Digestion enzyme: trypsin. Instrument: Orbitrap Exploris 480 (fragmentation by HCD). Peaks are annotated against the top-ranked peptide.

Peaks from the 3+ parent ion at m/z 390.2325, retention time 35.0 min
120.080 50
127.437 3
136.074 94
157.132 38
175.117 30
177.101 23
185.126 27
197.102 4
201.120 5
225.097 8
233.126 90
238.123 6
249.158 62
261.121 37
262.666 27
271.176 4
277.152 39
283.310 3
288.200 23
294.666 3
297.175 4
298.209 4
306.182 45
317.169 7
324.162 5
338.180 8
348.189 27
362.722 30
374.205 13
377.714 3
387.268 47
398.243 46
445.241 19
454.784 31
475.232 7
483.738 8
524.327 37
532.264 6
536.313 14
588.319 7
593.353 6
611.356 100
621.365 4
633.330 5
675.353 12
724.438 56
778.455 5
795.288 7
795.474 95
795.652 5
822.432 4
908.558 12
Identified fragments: 136.074 = immonium Y, 157.132 = internal LA-CO, 175.117 = y1+, 185.126 = internal LA, 197.102 = internal SH-CO, 201.120 = internal IS, 225.097 = internal SH, 233.126 = a2+, 249.158 = internal YL-CO, 261.121 = b2+, 262.666 = y4++, 271.176 = y2-NH3+, 277.152 = internal YL, 288.200 = y2+, 297.175 = y5-H2O++, 298.209 = internal LAI, 306.182 = y5++, 324.162 = internal SHV, 338.180 = internal ISH, 348.189 = internal YLA, 362.722 = y6++, 374.205 = b3+, 387.268 = y3+, 398.243 = y7++, 445.241 = b4+, 454.784 = y8++, 524.327 = y4+, 536.313 = y9++, 593.353 = y5-H2O+, 611.356 = y5+, 724.438 = y6+, 778.455 = y7-NH3+, 795.474 = y7+, 908.558 = y8+
Suggested sequence: PYLAISHVLR
Posterior probability: 99%
PTMs: none; Mass error: -0.6 ppm; Share of listed intensity explained: 87%; Backbone bonds with an ion: 9 of 9; Measured neutral mass: 1167.676 Da